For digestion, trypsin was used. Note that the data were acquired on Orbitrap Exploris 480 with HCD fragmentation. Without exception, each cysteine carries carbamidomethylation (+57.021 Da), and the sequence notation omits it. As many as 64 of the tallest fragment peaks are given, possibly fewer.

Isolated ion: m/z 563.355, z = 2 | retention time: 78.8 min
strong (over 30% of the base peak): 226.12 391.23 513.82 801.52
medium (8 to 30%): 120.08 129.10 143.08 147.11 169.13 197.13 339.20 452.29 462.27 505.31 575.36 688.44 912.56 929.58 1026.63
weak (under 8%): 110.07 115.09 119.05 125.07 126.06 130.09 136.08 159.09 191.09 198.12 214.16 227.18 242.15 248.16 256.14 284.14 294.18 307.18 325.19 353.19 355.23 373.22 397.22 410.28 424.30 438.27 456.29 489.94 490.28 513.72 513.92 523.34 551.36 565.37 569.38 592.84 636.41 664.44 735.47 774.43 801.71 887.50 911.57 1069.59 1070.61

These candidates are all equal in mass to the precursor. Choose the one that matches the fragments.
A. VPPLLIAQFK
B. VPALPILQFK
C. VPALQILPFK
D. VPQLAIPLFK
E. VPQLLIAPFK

E

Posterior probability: 99%
Explained peaks:
147.11  y1
294.18  y2
391.23  y3
462.27  y4
575.36  y5
688.44  y6
801.52  y7
929.58  y8
1026.63  y9
513.82  y9^2
197.13  b2
325.19  b3
438.27  b4
551.36  b5
664.44  b6
735.47  b7
129.10  y1-H2O
130.09  y1-NH3
373.22  y3-H2O
912.56  y8-NH3
505.31  y9-NH3^2
307.18  b3-H2O
169.13  a2
410.28  a4
198.12  PQ-CO internal
214.16  QL-CO internal
226.12  PQ internal
227.18  LL internal
242.15  QL internal
339.20  PQL internal
355.23  QLL internal
452.29  PQLL internal
565.37  PQLLI internal
636.41  PQLLIA internal
120.08  F immonium